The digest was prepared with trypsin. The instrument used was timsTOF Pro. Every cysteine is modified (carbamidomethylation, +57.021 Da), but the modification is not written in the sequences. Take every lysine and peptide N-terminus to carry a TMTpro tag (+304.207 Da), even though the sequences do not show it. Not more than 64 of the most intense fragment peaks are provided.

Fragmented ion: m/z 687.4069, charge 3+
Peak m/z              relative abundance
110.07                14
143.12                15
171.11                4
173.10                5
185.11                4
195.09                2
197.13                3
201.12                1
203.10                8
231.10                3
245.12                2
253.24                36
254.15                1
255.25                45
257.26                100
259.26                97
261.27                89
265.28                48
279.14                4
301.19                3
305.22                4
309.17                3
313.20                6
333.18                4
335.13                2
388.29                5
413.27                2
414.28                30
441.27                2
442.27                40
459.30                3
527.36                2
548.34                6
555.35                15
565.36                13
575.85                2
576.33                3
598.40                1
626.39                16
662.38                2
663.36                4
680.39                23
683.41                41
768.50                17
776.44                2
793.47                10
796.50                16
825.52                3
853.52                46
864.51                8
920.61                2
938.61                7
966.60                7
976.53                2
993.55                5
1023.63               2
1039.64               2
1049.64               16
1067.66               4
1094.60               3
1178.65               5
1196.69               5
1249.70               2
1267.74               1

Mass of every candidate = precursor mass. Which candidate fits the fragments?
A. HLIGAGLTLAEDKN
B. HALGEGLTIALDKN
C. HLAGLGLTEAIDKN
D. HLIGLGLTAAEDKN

(C)
Matched b and y fragment ions: 11 for A, 9 for B, 16 for C and 5 for D.

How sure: 99%
Interpreted peaks: b6 = 853.52 | b4 = 683.41 | b1 = 442.27 | a1 = 414.28 | y3 = 680.39 | a5 = 768.50 | b3 = 626.39 | b8-H2O = 1049.64 | b5 = 796.50 | b2 = 555.35 | imm. H = 110.07 | y2 = 565.36 | y4 = 793.47 | y5 = 864.51 | a7 = 938.61 | b7 = 966.60 | y2-NH3 = 548.34 | y6 = 993.55 | b9 = 1196.69 | b8 = 1067.66 | intact tag = 305.22 | y3-NH3 = 663.36 | y7 = 1094.60 | a2 = 527.36 | y4-NH3 = 776.44 | y3-H2O = 662.38 | y6-NH3 = 976.53 | a3 = 598.40 | b10 = 1267.74